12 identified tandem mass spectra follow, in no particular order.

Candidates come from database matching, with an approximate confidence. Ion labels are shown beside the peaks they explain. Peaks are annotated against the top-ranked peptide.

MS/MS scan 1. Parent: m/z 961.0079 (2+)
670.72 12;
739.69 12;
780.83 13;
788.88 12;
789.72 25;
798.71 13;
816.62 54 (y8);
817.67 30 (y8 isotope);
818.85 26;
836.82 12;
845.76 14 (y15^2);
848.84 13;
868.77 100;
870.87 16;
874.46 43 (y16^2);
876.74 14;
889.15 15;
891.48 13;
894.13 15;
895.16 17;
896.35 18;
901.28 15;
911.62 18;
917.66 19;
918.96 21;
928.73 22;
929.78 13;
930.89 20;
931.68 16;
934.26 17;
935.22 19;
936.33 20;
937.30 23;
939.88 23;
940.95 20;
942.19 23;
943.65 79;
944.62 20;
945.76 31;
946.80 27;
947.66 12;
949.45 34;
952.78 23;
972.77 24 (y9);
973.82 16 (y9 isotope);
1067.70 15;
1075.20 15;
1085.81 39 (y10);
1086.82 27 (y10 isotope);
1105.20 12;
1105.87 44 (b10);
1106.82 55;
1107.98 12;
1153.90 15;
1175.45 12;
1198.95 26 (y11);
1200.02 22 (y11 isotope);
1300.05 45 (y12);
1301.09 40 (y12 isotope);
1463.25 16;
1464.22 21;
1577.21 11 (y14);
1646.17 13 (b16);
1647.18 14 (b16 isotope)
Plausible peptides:
1. SSGINYTIIRPGGLSEEK, probability 0.99

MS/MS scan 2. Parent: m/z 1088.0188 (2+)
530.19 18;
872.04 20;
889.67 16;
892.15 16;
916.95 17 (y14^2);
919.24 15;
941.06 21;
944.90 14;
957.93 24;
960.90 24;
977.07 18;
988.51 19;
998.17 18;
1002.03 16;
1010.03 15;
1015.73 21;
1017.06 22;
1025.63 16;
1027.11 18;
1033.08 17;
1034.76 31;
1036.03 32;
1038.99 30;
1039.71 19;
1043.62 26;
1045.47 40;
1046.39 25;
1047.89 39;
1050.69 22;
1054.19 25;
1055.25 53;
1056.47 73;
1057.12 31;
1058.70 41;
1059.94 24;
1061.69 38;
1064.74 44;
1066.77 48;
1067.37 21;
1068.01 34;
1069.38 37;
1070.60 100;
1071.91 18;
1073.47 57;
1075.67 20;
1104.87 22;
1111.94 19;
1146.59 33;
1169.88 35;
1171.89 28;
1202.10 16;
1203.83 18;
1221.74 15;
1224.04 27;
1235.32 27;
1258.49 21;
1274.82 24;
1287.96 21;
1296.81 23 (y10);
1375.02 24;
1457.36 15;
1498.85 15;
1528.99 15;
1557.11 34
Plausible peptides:
1. VKDYLLM[Oxidation]EEEYVTNQER, probability 0.90
Species: Selaginella moellendorffii

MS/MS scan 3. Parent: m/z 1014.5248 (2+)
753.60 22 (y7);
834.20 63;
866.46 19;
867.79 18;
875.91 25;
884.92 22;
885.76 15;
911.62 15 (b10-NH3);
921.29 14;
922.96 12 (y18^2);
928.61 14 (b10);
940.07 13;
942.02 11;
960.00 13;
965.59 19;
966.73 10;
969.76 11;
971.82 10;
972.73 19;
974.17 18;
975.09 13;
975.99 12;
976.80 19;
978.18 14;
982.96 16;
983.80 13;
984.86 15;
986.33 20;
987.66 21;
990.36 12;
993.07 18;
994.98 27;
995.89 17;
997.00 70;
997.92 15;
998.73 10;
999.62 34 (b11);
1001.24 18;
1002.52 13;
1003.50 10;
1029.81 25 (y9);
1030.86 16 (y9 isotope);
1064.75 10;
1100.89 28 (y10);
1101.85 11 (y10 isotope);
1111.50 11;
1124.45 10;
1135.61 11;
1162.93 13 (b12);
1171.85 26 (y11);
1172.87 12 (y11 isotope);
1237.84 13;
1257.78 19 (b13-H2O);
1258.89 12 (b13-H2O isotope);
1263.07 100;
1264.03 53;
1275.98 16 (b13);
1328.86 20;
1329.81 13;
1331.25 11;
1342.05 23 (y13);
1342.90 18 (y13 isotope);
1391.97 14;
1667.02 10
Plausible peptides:
1. IANSTEAGLAAYLFSGSISR, probability 0.90

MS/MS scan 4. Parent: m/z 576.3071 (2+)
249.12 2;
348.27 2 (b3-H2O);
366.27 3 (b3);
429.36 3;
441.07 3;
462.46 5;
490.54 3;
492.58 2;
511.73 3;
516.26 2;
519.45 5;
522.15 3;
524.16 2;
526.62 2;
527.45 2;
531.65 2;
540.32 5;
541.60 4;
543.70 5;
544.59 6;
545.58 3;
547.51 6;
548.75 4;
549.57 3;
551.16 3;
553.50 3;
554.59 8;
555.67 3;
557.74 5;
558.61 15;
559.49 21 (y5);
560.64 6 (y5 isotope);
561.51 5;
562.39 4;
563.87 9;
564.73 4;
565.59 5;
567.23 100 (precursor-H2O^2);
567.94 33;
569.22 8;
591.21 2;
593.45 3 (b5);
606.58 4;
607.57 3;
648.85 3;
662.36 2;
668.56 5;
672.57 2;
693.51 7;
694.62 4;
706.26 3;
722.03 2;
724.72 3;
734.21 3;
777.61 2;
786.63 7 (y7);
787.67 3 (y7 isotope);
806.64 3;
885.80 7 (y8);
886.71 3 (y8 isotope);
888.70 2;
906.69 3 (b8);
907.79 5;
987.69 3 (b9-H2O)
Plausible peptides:
1. EHVNIPTDVK, probability 0.99

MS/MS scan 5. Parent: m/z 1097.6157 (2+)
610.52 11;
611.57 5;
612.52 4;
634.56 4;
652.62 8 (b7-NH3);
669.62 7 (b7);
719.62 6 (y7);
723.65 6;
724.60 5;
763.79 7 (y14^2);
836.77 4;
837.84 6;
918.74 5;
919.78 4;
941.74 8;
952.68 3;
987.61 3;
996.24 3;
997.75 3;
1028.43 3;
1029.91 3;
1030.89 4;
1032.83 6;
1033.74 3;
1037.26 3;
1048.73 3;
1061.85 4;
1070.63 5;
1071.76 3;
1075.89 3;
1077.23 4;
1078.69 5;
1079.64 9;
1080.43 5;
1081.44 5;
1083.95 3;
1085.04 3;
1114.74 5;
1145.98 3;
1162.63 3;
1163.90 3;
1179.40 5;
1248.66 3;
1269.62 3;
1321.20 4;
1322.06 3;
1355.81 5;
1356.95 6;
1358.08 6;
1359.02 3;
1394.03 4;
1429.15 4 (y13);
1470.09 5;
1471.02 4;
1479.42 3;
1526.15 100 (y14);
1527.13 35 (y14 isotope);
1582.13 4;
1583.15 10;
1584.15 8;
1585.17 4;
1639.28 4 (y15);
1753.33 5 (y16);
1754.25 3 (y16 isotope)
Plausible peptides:
1. VGSVVNLPPWILTVAASSIDR, probability 0.90

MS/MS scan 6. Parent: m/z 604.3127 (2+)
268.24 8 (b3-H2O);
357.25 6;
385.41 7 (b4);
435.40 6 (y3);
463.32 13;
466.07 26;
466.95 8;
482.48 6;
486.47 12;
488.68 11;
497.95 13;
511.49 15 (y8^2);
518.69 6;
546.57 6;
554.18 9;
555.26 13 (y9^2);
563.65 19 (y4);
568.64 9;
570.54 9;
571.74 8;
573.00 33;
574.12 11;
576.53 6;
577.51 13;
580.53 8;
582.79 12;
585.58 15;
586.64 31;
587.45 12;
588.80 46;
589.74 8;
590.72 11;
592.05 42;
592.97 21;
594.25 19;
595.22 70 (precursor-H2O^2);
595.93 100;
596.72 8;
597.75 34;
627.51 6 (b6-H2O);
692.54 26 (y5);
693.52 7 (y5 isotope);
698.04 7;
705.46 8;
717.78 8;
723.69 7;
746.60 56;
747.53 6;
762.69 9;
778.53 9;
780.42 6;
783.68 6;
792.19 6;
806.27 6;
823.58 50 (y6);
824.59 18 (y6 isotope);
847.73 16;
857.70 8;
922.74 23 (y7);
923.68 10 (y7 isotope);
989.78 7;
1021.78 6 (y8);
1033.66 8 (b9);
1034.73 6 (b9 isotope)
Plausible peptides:
1. VSVVMEQM[Oxidation]LR, probability 0.99

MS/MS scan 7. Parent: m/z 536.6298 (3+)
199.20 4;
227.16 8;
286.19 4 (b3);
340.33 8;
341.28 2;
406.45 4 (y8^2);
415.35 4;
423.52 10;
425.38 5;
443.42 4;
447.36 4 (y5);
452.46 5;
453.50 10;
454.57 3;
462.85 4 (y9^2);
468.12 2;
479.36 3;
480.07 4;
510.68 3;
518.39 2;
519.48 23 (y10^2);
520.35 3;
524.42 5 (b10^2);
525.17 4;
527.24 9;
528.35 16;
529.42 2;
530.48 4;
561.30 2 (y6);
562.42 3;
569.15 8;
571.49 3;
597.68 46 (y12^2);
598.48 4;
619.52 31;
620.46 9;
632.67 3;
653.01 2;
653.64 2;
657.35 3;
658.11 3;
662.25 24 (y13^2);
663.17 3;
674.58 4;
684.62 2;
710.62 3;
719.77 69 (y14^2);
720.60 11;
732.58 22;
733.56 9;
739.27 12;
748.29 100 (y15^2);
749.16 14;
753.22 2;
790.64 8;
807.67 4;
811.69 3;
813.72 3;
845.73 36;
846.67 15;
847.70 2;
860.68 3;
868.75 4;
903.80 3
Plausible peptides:
1. LGDEGVLLHINVGSGK, probability 0.99

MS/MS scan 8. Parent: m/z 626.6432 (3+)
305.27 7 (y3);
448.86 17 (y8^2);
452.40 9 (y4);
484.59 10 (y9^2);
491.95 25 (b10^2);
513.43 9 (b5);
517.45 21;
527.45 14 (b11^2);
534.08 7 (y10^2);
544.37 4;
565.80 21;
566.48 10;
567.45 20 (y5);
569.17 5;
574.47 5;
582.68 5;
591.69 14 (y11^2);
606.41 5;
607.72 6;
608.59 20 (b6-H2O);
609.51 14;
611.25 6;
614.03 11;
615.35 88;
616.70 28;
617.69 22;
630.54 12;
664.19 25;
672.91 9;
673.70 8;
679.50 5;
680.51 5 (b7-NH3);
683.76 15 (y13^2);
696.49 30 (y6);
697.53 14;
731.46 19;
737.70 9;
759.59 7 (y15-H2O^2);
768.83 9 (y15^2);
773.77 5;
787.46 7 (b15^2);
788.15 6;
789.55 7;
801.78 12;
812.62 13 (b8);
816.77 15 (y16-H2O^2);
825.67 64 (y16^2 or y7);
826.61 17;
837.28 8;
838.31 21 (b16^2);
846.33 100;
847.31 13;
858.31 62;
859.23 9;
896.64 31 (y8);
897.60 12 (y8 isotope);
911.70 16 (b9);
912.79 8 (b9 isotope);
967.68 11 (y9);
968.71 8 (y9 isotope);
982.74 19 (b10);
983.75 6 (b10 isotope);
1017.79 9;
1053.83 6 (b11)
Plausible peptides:
1. DLNGLLADVAAEEDFTGK, probability 0.99

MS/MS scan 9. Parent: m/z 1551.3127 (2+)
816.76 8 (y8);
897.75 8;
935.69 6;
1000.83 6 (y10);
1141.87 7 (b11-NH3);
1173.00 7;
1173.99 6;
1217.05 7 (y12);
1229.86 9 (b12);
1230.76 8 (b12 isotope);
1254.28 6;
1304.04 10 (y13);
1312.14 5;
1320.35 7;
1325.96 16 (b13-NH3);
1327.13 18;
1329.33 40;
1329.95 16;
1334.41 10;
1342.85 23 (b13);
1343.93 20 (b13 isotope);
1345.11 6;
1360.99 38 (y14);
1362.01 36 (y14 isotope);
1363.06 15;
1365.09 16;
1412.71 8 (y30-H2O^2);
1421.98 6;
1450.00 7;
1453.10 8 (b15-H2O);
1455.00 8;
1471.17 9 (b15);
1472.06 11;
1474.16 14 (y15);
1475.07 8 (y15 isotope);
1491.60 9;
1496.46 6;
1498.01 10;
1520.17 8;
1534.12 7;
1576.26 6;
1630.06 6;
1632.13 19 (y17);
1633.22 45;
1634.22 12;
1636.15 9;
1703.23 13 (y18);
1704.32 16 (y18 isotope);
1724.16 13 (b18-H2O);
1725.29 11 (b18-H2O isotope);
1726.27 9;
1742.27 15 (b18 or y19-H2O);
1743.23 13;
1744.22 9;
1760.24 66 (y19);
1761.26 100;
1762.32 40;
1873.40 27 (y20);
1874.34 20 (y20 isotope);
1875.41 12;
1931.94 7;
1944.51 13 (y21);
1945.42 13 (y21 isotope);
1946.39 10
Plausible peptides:
1. LFNAPVGDSEQAIGAGTIGSSEAIMLAGLALK, probability 0.90

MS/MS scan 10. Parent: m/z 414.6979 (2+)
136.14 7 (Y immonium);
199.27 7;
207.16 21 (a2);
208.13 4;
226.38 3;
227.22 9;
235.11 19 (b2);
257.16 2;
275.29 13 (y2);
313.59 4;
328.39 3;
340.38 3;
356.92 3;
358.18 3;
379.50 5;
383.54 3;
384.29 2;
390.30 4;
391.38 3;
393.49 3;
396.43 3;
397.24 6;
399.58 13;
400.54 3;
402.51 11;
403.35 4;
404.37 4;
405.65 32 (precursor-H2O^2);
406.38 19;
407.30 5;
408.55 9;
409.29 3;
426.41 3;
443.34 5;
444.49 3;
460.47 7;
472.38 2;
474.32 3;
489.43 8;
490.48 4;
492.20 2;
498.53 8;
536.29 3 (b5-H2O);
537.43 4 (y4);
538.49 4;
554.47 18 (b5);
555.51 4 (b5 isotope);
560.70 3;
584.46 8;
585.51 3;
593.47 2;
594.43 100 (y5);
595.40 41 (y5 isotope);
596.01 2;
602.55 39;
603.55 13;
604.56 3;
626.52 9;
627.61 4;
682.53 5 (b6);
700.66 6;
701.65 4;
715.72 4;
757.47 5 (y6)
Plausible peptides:
1. AYGDFQK, probability 0.99

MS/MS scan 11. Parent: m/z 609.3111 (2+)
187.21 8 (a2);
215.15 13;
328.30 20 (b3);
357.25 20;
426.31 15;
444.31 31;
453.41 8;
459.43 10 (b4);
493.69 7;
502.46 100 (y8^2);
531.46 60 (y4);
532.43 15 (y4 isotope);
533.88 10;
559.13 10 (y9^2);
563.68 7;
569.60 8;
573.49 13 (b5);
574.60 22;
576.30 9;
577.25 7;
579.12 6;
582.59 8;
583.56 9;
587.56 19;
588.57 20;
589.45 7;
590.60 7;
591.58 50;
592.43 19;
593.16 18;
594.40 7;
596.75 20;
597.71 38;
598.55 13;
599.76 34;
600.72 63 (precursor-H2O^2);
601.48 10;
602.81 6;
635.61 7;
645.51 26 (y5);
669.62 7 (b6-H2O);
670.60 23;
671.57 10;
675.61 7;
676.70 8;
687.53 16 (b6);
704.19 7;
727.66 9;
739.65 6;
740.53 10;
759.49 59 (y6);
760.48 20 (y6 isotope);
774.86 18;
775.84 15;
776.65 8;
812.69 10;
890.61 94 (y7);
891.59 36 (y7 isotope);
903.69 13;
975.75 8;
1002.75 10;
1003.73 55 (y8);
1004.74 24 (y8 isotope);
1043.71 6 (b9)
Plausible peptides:
1. TLIMNNPQMR, probability 0.99

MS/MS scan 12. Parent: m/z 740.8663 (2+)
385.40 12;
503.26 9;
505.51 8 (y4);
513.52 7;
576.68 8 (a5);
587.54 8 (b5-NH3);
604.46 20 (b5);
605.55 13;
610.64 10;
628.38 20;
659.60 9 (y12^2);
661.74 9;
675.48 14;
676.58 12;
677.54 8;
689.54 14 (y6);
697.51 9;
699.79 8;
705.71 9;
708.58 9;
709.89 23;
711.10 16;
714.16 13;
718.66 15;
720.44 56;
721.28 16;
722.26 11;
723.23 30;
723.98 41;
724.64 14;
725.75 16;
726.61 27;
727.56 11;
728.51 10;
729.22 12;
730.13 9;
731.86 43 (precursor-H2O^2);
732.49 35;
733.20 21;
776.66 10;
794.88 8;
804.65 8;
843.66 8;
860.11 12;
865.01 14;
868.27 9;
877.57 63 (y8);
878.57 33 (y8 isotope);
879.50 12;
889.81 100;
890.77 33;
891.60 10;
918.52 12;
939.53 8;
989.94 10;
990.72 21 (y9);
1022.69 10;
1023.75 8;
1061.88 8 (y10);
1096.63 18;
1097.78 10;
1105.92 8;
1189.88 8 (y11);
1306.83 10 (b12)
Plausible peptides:
1. YQQAIGMALDSQR, probability 0.99

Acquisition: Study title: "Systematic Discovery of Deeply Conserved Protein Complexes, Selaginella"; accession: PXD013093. Biological source: Selaginella moellendorffii. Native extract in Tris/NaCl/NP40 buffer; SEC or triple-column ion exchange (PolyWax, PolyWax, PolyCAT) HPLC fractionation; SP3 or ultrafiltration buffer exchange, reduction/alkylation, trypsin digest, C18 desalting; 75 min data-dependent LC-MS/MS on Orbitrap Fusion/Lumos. The protein sample was treated with trypsin for digestion. The mass spectrometer used for acquisition was Orbitrap Fusion Lumos. Low-resolution MS/MS; allow 0.5 m/z on fragment masses.